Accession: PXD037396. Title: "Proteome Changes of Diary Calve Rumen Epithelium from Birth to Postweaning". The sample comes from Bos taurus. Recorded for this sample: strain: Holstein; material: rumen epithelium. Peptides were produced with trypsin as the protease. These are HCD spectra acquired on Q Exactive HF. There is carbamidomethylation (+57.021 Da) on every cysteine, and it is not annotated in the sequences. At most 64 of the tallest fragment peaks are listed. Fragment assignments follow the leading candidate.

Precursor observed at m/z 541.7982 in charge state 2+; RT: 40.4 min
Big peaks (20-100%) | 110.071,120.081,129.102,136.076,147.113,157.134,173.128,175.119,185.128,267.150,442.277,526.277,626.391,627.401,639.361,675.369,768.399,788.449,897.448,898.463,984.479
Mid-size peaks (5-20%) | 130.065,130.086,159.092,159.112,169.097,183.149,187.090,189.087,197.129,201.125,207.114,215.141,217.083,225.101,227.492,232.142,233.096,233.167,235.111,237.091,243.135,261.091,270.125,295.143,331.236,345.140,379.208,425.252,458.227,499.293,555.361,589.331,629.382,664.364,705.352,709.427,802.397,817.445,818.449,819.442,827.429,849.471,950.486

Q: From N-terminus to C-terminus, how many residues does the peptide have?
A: 9 residues long.

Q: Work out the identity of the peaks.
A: imm. F 120.081; y1-H2O 129.102; y1-NH3 130.086; y1 147.113; y2-NH3 201.125; a2 267.150; b2 295.143; y3 331.236; int(SQE) 345.140; int(LSQE) 458.227; y6 675.369; y7 788.449

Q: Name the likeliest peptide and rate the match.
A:
* FFLSQEIAK: 0.98

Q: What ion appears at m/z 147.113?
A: The ion y1 accounts for m/z 147.113: the last residue (K), charge 1+.

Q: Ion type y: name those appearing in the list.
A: y1, y3, y6 and y7.

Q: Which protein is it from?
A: Caspase-8 (CASP8, Q2LGB8), residues 122 to 130.

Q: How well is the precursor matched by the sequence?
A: m/z (calc) = 541.7977; error = +1.0 ppm.